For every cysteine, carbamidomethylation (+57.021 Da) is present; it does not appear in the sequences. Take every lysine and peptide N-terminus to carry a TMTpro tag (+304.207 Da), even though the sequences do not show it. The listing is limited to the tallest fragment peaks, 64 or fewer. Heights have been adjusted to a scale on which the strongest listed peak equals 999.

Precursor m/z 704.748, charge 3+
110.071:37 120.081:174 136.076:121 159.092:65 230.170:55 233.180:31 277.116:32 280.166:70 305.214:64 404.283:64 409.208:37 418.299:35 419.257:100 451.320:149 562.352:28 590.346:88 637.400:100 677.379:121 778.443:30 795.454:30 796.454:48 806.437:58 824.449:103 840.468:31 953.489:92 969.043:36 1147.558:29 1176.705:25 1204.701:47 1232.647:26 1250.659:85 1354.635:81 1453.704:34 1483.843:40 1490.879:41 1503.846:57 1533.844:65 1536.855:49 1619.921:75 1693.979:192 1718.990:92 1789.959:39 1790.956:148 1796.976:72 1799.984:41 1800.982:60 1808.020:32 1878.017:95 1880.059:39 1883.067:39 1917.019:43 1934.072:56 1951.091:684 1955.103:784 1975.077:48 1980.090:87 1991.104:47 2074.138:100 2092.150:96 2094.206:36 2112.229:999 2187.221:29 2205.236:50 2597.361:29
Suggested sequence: not identified

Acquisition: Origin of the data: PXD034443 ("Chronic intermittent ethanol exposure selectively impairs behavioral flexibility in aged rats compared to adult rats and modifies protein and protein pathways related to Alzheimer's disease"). In terms of species, the sample is from Rattus norvegicus. The enzyme used for digestion was trypsin. Data acquired on Q Exactive HF.